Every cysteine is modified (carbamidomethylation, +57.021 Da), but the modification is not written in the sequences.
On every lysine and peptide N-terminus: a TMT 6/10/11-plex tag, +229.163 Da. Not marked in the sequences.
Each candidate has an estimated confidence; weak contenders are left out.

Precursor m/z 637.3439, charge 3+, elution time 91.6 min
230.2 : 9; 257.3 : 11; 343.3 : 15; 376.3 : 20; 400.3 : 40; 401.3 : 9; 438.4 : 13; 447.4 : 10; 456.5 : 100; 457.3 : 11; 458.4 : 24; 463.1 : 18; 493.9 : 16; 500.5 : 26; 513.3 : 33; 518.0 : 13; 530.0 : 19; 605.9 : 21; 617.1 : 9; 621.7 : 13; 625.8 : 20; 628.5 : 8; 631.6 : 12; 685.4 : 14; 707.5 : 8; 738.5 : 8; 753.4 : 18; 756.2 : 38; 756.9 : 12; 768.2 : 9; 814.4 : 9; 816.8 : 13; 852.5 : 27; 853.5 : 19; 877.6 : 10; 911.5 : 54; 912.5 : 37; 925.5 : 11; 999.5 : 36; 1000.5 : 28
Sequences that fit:
  GLPPGSNFPEGDHK (prob. 0.99)
PTMs: only the fixed ones
Chemical formula: C80[13C]8H134N20[15N]2O25
Calculated monoisotopic mass: 1909.0100 Da
Share of listed intensity explained: 68%
Organism: Mus musculus
Stretches of unproven order: G1-L2, P4-S6
Peak identities: 257.3 y2^2, 343.3 y4^2, 376.3 y1, 400.3 b2, 401.3 b2 M+1, 456.5 y6^2, 500.5 b8^2, 513.3 y2, 530.0 y7^2, 628.5 y3, 631.6 prec-H2O^3, 685.4 y4, 707.5 y11^2, 738.5 b6, 756.2 y12^2, 768.2 b13^2, 814.4 y5, 852.5 b7, 911.5 y6, 912.5 y6 M+1, 999.5 b8, 1000.5 b8 M+1

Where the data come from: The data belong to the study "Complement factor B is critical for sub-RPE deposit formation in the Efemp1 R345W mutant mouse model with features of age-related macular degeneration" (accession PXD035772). Organism of origin: Mus musculus. Whole eyes minus lens; reduction, alkylation, ethanol-chloroform precipitation, trypsin digestion, TMT11 labelling, pooled, high-pH reversed-phase fractionation into 12 fractions, SPS-MS3 on Orbitrap Fusion Lumos. For digestion, trypsin was used. Peptides were fragmented with CID and the spectra were recorded on Orbitrap Fusion Lumos. Fragments were measured at unit resolution, so match them within 0.5 m/z.